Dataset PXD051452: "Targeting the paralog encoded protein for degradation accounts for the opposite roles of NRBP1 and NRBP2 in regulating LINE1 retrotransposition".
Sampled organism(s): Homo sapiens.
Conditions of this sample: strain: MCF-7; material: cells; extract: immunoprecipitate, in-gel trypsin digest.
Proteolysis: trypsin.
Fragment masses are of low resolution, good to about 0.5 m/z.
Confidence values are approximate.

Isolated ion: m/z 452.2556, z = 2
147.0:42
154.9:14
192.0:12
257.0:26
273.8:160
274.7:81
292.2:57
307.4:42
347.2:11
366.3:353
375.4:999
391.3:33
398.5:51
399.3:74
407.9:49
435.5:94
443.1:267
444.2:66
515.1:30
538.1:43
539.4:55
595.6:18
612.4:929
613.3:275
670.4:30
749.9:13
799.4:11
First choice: GPHPAPLSK
Assignment confidence: 99%
Calculated mass: 902.4974 Da | Precursor mass error: -0.8 ppm | Share of listed intensity explained: 84% | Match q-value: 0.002 | Protein match: CDK5 regulatory subunit-associated protein 2 (CDK5RAP2, Q96SN8) | Taxon: Homo sapiens | Observed mass: 902.497 Da
Peak assignments:
375.4  y7++
612.4  y6
366.3  y7-H2O++
613.3  y6 M+1
443.1  precursor-H2O++
273.8  b3-H2O
292.2  b3
539.4  b6-H2O
147.0  y1
515.1  y5
670.4  b7
347.2  y3